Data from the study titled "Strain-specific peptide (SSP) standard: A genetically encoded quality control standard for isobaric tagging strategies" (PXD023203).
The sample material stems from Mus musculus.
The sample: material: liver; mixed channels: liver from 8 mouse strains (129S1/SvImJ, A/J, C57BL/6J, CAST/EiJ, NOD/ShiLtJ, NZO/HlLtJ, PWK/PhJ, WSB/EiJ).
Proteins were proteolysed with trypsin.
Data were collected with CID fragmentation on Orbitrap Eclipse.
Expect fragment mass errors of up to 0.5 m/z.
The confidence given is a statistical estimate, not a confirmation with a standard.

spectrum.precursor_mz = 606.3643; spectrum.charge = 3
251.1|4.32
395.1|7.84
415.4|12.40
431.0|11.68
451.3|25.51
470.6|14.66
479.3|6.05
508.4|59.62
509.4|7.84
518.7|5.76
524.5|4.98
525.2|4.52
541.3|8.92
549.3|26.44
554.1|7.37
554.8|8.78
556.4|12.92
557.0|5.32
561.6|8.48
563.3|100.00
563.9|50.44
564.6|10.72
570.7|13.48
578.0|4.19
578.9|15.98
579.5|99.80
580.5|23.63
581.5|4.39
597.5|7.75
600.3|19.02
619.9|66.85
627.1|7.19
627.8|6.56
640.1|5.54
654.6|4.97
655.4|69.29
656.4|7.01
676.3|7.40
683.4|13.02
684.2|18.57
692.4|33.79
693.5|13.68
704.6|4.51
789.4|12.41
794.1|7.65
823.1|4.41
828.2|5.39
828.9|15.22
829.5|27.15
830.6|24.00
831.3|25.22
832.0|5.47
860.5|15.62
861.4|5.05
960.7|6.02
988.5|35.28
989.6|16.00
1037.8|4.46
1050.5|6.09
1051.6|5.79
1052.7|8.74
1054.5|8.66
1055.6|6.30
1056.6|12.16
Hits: {"(+304.21)-EELLAQHLAGK(+304.21)": "99%"}
Precursor mass error: +0.4 ppm
Share of listed intensity explained: 62%
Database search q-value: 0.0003
Source protein: Epiplakin (Eppk1, Q8R0W0)
Protein's organism: Mus musculus
Observed mass: 1816.071 Da
Annotated peaks:
mz,ion
563.3,b(2) or b(7)^2+
579.5,y(3)
655.4,b(9)^2+
619.9,b(8)^2+
508.4,y(2)
988.5,b(6)
692.4,y(4) or y(10)^2+
829.5,y(5)
451.3,y(1)
580.5,y(3) isotope
600.3,precursor-18^3+
684.2,b(10)^2+ or y(10)-17^2+
989.6,b(6) isotope
860.5,b(5)
789.4,b(4)
415.4,y(5)^2+
431.0,b(5)^2+
554.8,b(7)-17^2+ or b(7)-18^2+
509.4,y(2) isotope
676.3,b(3)
627.8,y(9)^2+
479.3,y(6)^2+
861.4,b(5) isotope